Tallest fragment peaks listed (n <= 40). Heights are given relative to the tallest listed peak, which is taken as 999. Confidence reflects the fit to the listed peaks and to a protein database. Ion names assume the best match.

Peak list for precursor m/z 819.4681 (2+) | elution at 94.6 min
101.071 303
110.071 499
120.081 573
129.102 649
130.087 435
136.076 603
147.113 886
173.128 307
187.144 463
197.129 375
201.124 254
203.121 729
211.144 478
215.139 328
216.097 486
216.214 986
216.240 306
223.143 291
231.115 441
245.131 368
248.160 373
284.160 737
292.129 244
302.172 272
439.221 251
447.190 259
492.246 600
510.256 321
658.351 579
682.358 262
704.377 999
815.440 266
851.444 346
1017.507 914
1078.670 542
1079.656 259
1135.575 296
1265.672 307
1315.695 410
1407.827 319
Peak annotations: {"147.113": "y1+", "203.121": "a2+", "129.102": "y1-H2O+", "136.076": "Y immonium", "1078.670": "y9+", "231.115": "b2+", "130.087": "y1-NH3+", "248.160": "y2+", "1407.827": "y12+", "302.172": "y3-NH3+", "447.190": "b4+"}
Candidate: MVSEIYLTRLLATK
Match probability: 90%
Calculated mass: 1636.9222 Da
Precursor mass error: -0.3 ppm
Explained intensity: 30%
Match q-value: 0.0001
Order not fixed by the main ion series: M1-V2, S3-E4, Y6-A12

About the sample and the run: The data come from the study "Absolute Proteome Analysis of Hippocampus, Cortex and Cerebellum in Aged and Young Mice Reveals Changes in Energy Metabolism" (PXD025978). Sample from Mus musculus. Conditions of this sample: strain: C57BL/10J; extract: SDS lysate, MED FASP LysC and trypsin digest. The peptides come from proteins digested with trypsin. Recorded with HCD fragmentation (instrument: Q Exactive HF).